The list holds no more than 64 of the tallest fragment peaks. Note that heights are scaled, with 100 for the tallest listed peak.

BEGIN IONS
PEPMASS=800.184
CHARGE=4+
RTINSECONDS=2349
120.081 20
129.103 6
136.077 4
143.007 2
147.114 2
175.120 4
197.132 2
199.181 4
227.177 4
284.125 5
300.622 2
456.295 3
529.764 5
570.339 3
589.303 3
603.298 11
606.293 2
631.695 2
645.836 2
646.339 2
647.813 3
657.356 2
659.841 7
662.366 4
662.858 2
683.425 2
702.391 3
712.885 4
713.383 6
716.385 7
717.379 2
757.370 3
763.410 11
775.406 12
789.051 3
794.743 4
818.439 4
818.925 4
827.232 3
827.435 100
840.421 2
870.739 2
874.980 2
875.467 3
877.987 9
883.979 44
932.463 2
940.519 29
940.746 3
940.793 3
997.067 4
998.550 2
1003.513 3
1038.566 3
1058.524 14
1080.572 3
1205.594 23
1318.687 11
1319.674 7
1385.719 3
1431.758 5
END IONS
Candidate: KLFEEGAPADFILIGATTREPEEINPAIR, 99%
Calculated monoisotopic mass: 3196.6768 Da | Share of listed intensity explained: 80% | Cleavages seen: 14 of 28 | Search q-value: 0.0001 | Source protein: endopeptidase La (SAMN02745219_00817, A0A1M6D3Z8)
Peak annotations: 175.120 y1 | 456.295 y4 | 570.339 y5 | 683.425 y6 | 1038.566 y9 | 662.366 y11^2 | 712.885 y12^2 | 763.410 y13^2 | 827.435 y15^2 | 883.979 y16^2 | 940.519 y17^2 | 997.067 y18^2 | 775.406 b7 | 1058.524 b10 | 529.764 b10^2 | 1205.594 b11 | 603.298 b11^2 | 1318.687 b12 | 659.841 b12^2 | 1431.758 b13 | 716.385 b13^2 | 1080.572 b20^2 | 818.439 y15-H2O^2 | 818.925 y15-NH3^2 | 874.980 y16-H2O^2 | 875.467 y16-NH3^2 | 199.181 int IL-CO | 227.177 int IL | 284.125 int PAD | 120.081 immonium F | 713.383 y12^2 iso1

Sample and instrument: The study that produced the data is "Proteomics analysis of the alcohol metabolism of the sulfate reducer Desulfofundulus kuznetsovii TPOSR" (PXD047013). The sample was sourced from Desulfofundulus sp. TPOSR. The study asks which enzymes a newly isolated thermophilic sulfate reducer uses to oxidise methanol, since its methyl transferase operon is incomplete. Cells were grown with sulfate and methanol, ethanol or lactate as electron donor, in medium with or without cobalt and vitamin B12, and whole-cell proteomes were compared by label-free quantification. Experimental condition: strain: TPOSR (DSM 110707); genome: GCF_011393055.1; material: cells; treatment: lactate (20 mM) as electron donor; time: mid-exponential phase. The protease used was trypsin. Tandem mass spectra were obtained on Orbitrap Exploris 480 by means of HCD fragmentation.